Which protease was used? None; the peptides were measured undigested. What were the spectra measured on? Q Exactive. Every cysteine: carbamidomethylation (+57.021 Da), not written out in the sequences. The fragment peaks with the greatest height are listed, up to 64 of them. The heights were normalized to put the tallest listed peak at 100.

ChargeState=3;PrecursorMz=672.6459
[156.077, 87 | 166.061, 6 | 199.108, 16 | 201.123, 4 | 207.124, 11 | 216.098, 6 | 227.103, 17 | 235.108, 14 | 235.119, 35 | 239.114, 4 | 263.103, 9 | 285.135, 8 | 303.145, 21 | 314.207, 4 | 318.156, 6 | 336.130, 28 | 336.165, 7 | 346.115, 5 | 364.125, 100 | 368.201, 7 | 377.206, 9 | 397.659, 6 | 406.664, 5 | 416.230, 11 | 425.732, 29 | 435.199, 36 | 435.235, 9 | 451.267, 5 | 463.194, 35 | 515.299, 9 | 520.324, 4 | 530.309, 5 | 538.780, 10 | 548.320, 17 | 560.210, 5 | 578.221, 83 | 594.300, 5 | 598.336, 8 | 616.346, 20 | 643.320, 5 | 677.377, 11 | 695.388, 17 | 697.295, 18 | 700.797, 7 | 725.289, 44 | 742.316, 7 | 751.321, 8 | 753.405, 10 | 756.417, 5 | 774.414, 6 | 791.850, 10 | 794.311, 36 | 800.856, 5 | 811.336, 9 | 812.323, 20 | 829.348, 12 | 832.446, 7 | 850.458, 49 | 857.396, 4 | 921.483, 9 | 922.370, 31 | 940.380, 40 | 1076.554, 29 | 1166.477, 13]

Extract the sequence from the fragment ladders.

The precursor at m/z 672.6459, charge 3+, has a neutral mass of 2014.916 Da.

With water plus a proton (19.018) as the starting point, the y ladder from the C-terminus reads:
y1 156.077: +137.059 = H
y2 303.145: +147.068 = F
y3 416.230: +113.085 = L/I
y4 515.299: +99.069 = V
y5 616.346: +101.047 = T
y6 753.405: +137.059 = H
y7 850.458: +97.053 = P
y9 1076.554: +226.096 = perhaps E + P (order unknown)
Interval from the last y ion to the full peptide (MH+): 939.37 = unidentified residues

Stepping through the b ions from the N-terminus, beginning from a proton (1.007):
b 364.125: +363.118 = unidentified residues
b 463.194: +99.069 = V
b 578.221: +115.027 = D
b 725.289: +147.068 = F
b 812.323: +87.034 = S
b 940.380: +128.057 = Q
b 1166.477: +226.097 = perhaps E + P (order unknown)

Sequence with mass gaps: [gap 363.118]VDFSQ[gap 226.097]PHTVLFH. Read L as L or I.

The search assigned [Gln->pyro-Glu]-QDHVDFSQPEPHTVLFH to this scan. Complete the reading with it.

[Gln->pyro-Glu]-QDH weighs 363.118, for the gap of 363.118.
PE weighs 226.095, for the gap of 226.097.
Whole peptide: calculated 2014.917 Da, measured 2014.916.

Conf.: 99%
Fragment matches:
156.077: y1
199.108: PE-CO internal
201.123: TV internal
207.124: PH-CO internal
216.098: SQ internal
227.103: PE internal
235.108: FS internal
235.119: PH internal
239.114: HT internal
263.103: DF internal
285.135: y2-H2O
303.145: y2
314.207: TVL internal
318.156: PHT-H2O internal
336.130: a3
336.165: PHT internal
346.115: b3-H2O
364.125: b3
368.201: y6-H2O++
377.206: y6++
397.659: b7-H2O++
406.664: b7++
416.230: y3
425.732: y7++
435.199: a4
435.235: PHTV internal
451.267: HTVL internal
463.194: b4
515.299: y4
538.780: y9++
548.320: PHTVL internal
560.210: b5-H2O
578.221: b5
594.300: y10-NH3++
598.336: y5-H2O
616.346: y5
695.388: PHTVLF internal
697.295: a6
700.797: b12++
725.289: b6
742.316: b13-H2O++
751.321: b13++
753.405: y6
791.850: b14-H2O++
794.311: b7-H2O
800.856: b14++
812.323: b7
832.446: y7-H2O
850.458: y7
857.396: b15++
922.370: b8-H2O
940.380: b8
1076.554: y9
1166.477: b10